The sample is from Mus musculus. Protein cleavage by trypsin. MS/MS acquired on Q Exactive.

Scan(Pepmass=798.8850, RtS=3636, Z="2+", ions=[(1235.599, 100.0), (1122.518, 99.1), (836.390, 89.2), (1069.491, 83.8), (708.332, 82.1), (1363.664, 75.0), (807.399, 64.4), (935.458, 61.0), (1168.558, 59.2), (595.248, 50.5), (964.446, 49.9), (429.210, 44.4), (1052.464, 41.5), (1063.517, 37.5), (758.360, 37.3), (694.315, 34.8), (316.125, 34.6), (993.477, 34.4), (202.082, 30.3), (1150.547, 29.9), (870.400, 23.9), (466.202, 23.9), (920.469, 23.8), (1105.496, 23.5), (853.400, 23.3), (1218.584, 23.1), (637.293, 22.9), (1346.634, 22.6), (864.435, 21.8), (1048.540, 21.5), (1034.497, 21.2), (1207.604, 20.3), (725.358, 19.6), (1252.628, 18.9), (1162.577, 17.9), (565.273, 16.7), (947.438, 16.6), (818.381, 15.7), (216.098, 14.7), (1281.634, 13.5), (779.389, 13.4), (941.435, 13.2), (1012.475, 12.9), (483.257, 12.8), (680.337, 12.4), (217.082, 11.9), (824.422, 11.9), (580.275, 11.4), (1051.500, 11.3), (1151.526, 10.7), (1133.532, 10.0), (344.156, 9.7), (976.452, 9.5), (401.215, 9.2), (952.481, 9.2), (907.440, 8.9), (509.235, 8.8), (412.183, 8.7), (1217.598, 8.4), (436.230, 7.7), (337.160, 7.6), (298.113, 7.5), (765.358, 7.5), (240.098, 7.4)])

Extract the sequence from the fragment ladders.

Given a precursor m/z of 798.8850 and a charge of 2+, the neutral mass equals 1595.755 Da.

y series, read from the C-terminus, beginning at water plus a proton (19.018):
y ion 870.400: +851.382 = an unresolved gap
y ion 941.435: +71.035 = A
y ion 1012.475: +71.040 = A
y ion 1069.491: +57.016 = G
y ion 1168.558: +99.067 = V
y ion 1281.634: +113.076 = L/I
The gap from the last y ion to the whole peptide (MH+) is 315.13, which corresponds to possibly E + W (order not shown)

b ladder from the N-terminus, baseline proton = 1.007:
b2 202.082: +201.075 = possibly N + S (order not shown)
b3 316.125: +114.043 = N
b4 429.210: +113.085 = L/I
b ion 864.435: +435.225 = an unresolved gap
b ion 993.477: +129.042 = E
b ion 1122.518: +129.041 = E
b ion 1235.599: +113.081 = L/I
b ion 1363.664: +128.065 = Q
Step from the final b ion to the whole peptide (MH+ - H2O): 215.09 = possibly N + T, or Q + S (order not shown)

b 864.435 plus y 870.400 differs from the neutral mass plus two protons by 137.06 = H

Putting the steps together: [201.075]NLVGAAHEELQ[215.09]. This is not a full sequence. I and L are not distinguished.

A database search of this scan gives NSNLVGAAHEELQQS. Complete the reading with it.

201.075 = NS (calculated 201.075)
215.09 = QS (calculated 215.091)
Calculated mass 1595.754 Da; observed 1595.755 Da.

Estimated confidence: 99%
Identified fragments:
1235.599 b12
1122.518 b11
1069.491 y10
1363.664 b13
1168.558 y11
429.210 b4
1052.464 y10-NH3
316.125 b3
993.477 b10
202.082 b2
1150.547 y11-H2O
870.400 y7
1105.496 b11-NH3
1218.584 b12-NH3
1346.634 b13-NH3
864.435 b9
1207.604 a12
216.098 y2-H2O
1281.634 y12
941.435 y8
1012.475 y9
217.082 y2-NH3
1151.526 y11-NH3
344.156 y3-H2O
976.452 b10-NH3
401.215 a4
509.235 int HEEL
412.183 b4-NH3
1217.598 b12-H2O
337.160 int GAAH
298.113 b3-H2O